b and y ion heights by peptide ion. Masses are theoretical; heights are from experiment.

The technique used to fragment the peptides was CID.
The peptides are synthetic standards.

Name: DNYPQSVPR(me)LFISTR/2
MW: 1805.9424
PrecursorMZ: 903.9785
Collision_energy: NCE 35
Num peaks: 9
502.306 1 y8(2+)
623.351 2 y5
707.912 3 y12(2+)
736.435 2 y6
789.444 4 y13(2+)
846.465 100 y14(2+)
1003.605 1 y8
1071.522 1 b9
1632.838 2 b14

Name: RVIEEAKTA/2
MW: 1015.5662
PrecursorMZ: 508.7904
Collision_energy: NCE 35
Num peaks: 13
191.103 15 y2
256.177 2 b2
319.198 5 y3
369.261 4 b3
390.235 17 y4
413.743 5 b7(2+)
430.740 3 y8(2+)
464.267 64 b8(2+)
498.303 11 b4
519.277 3 y5
627.346 41 b5
698.383 71 b6
826.478 100 b7

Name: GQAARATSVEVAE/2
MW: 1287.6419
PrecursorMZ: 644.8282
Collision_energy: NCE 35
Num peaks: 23
219.098 16 y2
257.124 2 b3
318.166 7 y3
328.162 1 b4
447.209 29 y4
484.263 5 b5
486.249 16 b10(2+)
535.783 73 b11(2+)
546.277 8 y5
555.300 11 b6
571.302 100 b12(2+)
633.309 7 y6
656.347 13 b7
734.357 3 y7
743.379 8 b8
805.394 1 y8
842.448 60 b9
961.495 2 y9
971.490 28 b10
1032.532 2 y10
1070.559 45 b11
1103.569 2 y11
1141.596 6 b12

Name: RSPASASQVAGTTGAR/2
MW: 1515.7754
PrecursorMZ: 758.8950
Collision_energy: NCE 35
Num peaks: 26
244.140 8 b2
404.225 8 y4
412.230 8 b4
499.262 8 b5
506.762 8 b11(2+)
562.294 15 y6
570.299 12 b6
633.331 23 y7
637.328 8 y14(2+)
657.331 8 b7
732.400 31 y8
785.390 23 b8
860.458 12 y9
884.458 35 b9
947.490 23 y10
955.496 46 b10
1012.517 19 b11
1018.528 15 y11
1105.560 19 y12
1113.565 19 b12
1176.597 4 y13
1214.612 12 b13
1271.634 8 b14
1273.650 100 y14
1342.671 50 b15
1360.682 69 y15

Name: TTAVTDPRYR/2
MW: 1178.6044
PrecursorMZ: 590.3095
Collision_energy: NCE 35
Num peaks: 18
175.119 14 y1
203.103 4 b2
274.140 22 b3
338.182 26 y2
353.685 6 y5(2+)
373.208 40 b4
404.209 10 y6(2+)
421.722 6 b8(2+)
453.743 22 y7(2+)
474.256 18 b5
489.262 100 y8(2+)
539.786 16 y9(2+)
706.363 12 y5
807.411 26 y6
842.437 6 b8
906.479 6 y7
977.516 10 y8
1005.500 20 b9

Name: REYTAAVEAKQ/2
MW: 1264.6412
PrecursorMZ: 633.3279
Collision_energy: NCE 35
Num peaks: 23
275.171 7 y2
287.663 1 y5(2+)
311.153 3 b5(2+)
346.208 19 y3
346.672 2 b6(2+)
396.206 6 b7(2+)
449.214 2 b3
460.727 10 b8(2+)
475.251 8 y4
496.246 5 b9(2+)
550.262 3 b4
560.293 9 b10(2+)
574.320 5 y5
621.299 10 b5
645.357 2 y6
692.336 21 b6
716.394 3 y7
791.405 48 b7
817.441 1 y8
920.447 82 b8
991.484 100 b9
1109.547 2 y10
1119.579 43 b10

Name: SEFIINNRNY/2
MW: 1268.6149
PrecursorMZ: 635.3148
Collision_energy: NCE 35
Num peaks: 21
182.081 2 y1
217.082 14 b2
296.124 9 y2
364.150 49 b3
397.201 1 y6(2+)
452.225 14 y3
477.234 51 b4
487.756 3 b8(2+)
527.277 46 y8(2+)
544.778 34 b9(2+)
566.268 24 y4
590.318 39 b5
591.799 10 y9(2+)
680.311 100 y5
704.361 8 b6
793.395 94 y6
818.404 4 b7
906.479 26 y7
974.505 21 b8
1053.548 16 y8
1088.548 4 b9

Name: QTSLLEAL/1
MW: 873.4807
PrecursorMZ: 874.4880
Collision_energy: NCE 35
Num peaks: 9
332.182 1 y3
430.230 10 b4
445.266 8 y4
543.314 23 b5
558.350 12 y5
645.382 25 y6
672.356 64 b6
743.393 100 b7
746.429 13 y7

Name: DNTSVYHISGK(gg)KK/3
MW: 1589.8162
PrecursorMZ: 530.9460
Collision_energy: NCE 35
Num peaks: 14
230.077 11 b2
331.125 6 b3
387.745 4 y6(2+)
456.275 4 y7(2+)
509.235 5 b9(2+)
517.225 1 b5
537.746 26 b10(2+)
574.367 3 y4
587.341 22 y9(2+)
630.857 100 y10(2+)
661.399 7 y5
681.380 98 y11(2+)
738.402 2 y12(2+)
774.483 2 y6

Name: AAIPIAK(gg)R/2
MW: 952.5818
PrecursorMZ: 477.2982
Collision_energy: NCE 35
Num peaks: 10
256.166 14 b3
349.719 100 y5(2+)
406.261 24 y6(2+)
417.257 2 y2
466.302 1 b5
488.294 6 y3
537.340 1 b6
601.378 3 y4
698.431 71 y5
779.477 1 b7

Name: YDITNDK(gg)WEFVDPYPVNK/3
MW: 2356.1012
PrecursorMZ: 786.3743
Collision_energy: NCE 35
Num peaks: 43
261.156 4 y2
279.098 5 b2
310.674 2 y5(2+)
359.200 8 y6(2+)
360.224 2 y3
392.182 5 b3
416.714 7 y7(2+)
457.277 22 y4
466.248 2 y8(2+)
482.722 1 b7(2+)
493.229 5 b4
539.782 6 y9(2+)
604.303 4 y10(2+)
607.272 6 b5
620.340 5 y5
640.283 8 b9(2+)
697.343 5 y11(2+)
713.817 31 b10(2+)
717.393 100 y6
722.299 13 b6
763.352 38 b11(2+)
818.412 6 y12(2+)
820.865 54 b12(2+)
832.420 78 y7
869.391 4 b13(2+)
875.925 8 y13(2+)
931.488 21 y8
932.947 12 y14(2+)
950.923 19 b14(2+)
964.437 11 b7
983.471 16 y15(2+)
999.449 4 b15(2+)
1040.013 25 y16(2+)
1048.984 7 b16(2+)
1078.557 16 y9
1097.526 6 y17(2+)
1106.005 9 b17(2+)
1150.516 7 b8
1207.599 4 y10
1279.559 11 b9
1426.627 2 b10
1525.696 2 b11
1640.723 3 b12

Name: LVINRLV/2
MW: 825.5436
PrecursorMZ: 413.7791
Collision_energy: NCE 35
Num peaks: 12
213.160 41 b2
298.698 1 b5(2+)
307.703 9 y5(2+)
326.244 5 b3
355.240 8 b6(2+)
357.237 2 y6(2+)
387.271 2 y3
501.314 16 y4
596.388 4 b5
614.398 100 y5
709.472 8 b6
713.467 3 y6

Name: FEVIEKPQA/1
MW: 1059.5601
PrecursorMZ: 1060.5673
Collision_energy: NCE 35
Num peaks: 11
315.166 9 y3
376.187 49 b3
443.261 25 y4
489.271 38 b4
572.304 27 y5
618.313 100 b5
685.388 12 y6
746.408 34 b6
784.456 26 y7
843.461 11 b7
971.520 28 b8